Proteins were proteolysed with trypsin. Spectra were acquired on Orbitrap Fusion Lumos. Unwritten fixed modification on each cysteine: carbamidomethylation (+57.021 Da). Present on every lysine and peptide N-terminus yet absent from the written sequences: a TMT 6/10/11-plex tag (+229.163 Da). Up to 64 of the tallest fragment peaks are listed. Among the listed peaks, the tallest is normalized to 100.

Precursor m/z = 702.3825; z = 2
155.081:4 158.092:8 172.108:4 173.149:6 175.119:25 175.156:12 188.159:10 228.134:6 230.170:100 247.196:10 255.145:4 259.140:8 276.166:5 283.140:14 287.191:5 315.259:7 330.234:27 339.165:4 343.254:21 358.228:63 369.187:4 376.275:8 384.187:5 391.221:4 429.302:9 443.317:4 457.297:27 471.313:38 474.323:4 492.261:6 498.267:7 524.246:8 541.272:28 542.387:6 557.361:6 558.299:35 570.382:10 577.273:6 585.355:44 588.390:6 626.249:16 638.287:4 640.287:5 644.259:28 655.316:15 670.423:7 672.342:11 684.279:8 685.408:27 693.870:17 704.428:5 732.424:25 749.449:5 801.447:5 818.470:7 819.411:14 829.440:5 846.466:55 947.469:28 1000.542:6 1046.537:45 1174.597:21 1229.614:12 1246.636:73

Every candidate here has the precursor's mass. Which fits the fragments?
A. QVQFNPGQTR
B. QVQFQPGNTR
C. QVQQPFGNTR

A; QVQFNPGQTR. How many b and y ions does each candidate match? 13 for A, 10 for B and 8 for C.

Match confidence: very high
Fragment matches: y1 (175.119), y2 (276.166), y5 (558.299), y6 (672.342), y7 (819.411), y8 (947.469), y9 (1046.537), b1 (358.228), b2 (457.297), b3 (585.355), b4 (732.424), b5 (846.466), b7 (1000.542), y1-NH3 (158.092), y2-NH3 (259.140), y5-NH3 (541.272), y6-NH3 (655.316), b5-NH3 (829.440), a1 (330.234), a2 (429.302), a3 (557.361), a4 (704.428), a5 (818.470), parent-NH3(2+) (693.870), internal-PG (155.081), internal-VQ (228.134), internal-PGQ (283.140), internal-PGQT (384.187), intact tag (230.170)